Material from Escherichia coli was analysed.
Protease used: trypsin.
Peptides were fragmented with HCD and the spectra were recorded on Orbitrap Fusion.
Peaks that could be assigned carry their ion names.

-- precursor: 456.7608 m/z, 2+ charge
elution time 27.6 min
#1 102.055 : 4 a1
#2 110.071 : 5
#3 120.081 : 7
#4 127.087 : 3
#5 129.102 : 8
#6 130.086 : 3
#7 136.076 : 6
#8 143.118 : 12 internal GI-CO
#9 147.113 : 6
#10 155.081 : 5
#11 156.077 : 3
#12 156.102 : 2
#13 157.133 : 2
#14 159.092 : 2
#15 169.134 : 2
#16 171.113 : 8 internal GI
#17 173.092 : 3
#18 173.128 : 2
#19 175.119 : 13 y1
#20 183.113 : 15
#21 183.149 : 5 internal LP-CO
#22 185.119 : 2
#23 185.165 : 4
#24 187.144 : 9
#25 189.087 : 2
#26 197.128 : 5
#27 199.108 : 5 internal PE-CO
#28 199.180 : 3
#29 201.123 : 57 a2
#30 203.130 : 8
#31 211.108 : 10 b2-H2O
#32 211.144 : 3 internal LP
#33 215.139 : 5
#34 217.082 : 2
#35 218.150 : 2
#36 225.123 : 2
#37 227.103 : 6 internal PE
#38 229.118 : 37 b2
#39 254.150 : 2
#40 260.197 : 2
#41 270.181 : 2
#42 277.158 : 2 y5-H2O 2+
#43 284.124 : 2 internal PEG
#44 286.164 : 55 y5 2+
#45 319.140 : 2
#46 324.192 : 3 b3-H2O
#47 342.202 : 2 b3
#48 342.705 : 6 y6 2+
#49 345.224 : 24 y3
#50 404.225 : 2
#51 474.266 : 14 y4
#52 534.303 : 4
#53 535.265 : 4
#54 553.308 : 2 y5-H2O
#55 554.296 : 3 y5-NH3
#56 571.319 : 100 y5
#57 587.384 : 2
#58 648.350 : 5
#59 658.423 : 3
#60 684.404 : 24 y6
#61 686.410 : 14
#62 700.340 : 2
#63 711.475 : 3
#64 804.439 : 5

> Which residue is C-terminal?
R (arginine).

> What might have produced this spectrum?
EVLPEGIR
Confidence in the match: firm, 99%

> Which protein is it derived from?
D-malate dehydrogenase [decarboxylating] (dmlA, P76251), residues 18 to 25.

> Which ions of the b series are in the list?
b2 and b3.

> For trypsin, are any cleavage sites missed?
No.